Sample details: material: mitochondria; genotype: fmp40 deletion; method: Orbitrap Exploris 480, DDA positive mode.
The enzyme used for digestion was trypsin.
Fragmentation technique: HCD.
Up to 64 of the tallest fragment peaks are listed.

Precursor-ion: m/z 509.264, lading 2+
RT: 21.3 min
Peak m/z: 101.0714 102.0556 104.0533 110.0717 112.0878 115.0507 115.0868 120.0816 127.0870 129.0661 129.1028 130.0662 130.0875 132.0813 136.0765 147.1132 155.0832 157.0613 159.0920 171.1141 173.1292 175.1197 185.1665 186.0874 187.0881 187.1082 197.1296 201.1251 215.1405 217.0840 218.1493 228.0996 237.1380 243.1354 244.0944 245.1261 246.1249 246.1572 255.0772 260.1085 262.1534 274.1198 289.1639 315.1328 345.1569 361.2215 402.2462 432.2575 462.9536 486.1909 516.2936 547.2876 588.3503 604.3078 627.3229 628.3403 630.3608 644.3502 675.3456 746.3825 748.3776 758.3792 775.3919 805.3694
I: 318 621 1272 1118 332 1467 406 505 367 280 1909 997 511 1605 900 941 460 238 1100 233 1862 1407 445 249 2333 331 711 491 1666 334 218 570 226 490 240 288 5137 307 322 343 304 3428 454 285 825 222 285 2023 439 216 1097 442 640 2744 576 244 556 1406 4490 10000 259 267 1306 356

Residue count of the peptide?
8 amino acid residues.

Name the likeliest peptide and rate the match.
ELMQNINR 0.99

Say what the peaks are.
immonium Q at 101.0714, a1 at 102.0556, immonium M at 104.0533, immonium R-NH3 at 112.0878, y1 at 175.1197, a2 at 215.1405, b2 at 243.1354, y2 at 289.1639, y3 at 402.2462, y4 at 516.2936, y5-NH3 at 627.3229, y5 at 644.3502, y6 at 775.3919
Likely co-fragmented peptide: SWAAGDAVSR/2 at m/z 510.25, with y2 at 262.1534, b2 at 274.1198, b3 at 345.1569, y3 at 361.2215, y4 at 432.2575, y5 at 547.2876, y6 at 604.3078, y7 at 675.3456, y8 at 746.3825